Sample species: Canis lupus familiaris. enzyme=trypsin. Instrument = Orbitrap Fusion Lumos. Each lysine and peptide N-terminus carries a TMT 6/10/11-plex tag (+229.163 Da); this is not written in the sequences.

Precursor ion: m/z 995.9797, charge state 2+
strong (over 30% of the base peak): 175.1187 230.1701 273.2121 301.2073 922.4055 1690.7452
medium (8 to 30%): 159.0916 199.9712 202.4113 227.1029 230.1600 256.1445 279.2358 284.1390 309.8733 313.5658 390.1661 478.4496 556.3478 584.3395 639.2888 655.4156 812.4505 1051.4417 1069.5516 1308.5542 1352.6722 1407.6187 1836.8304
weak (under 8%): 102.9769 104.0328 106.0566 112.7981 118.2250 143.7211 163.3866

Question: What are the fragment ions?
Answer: 175.1187 y1 +R; 639.2888 y4 +YWD; 922.4055 y7 +GPE; 1051.4417 y8 +E; 1308.5542 y10 +EQ; 1407.6187 y11 +V; 1690.7452 y13 +PW; 301.2073 b1 +A; 584.3395 b3 +PW; 812.4505 b5 +VE; 1069.5516 b7 +QE; 1352.6722 b10 +GPE; 273.2121 a1; 556.3478 a3; 227.1029 internal PE; 256.1445 internal PW-CO; 284.1390 internal PW; 390.1661 internal PEY; 159.0916 W immonium; 230.1701 intact tag

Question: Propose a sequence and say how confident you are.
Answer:
1. APWVEQEGPEYWDR: confident, 99%

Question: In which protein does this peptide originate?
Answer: DLA class I histocompatibility antigen, A9/A9 alpha chain (P18466), residues 73 to 86 (shared; other genes: 6).